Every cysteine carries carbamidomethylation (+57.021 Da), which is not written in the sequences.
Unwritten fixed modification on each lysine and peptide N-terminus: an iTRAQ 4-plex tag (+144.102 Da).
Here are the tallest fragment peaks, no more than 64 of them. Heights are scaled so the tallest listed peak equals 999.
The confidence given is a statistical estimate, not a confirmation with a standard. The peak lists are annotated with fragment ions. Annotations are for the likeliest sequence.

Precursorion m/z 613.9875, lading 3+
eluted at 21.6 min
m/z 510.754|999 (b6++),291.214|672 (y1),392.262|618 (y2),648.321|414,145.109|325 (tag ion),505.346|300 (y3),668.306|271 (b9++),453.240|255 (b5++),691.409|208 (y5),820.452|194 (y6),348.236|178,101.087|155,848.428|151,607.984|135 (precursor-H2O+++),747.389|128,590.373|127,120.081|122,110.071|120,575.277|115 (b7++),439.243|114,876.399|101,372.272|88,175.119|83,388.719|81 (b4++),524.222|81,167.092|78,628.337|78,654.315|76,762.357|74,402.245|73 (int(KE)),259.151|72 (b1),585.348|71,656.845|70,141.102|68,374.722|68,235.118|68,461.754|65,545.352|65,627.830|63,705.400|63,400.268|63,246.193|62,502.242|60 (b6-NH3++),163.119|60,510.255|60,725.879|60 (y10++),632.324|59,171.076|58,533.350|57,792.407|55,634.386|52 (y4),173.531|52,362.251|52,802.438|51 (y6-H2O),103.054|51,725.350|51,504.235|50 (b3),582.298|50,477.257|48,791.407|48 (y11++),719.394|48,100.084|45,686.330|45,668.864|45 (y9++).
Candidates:
  NMNKEDEGEITK (99%)
Modifications: only the fixed ones; Molecular formula: C68[13C]9H130N19[15N]3O27S; Calculated monoisotopic mass: 1838.9409 Da; Precursor error: -0.2 ppm; Explained intensity: 56%; Backbone bonds with an ion: 11 of 11; Protein's organism: Homo sapiens; Residues whose order the peaks leave open: none

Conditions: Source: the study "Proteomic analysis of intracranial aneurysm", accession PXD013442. The biological material was derived from Homo sapiens. Conditions of this sample: material: brain vessel tissue; groups in itraq mix: control and three intracranial aneurysm subgroups (pooled). Proteins were subjected to digestion with trypsin. For these measurements the instrument was LTQ Orbitrap and fragmentation was done by HCD.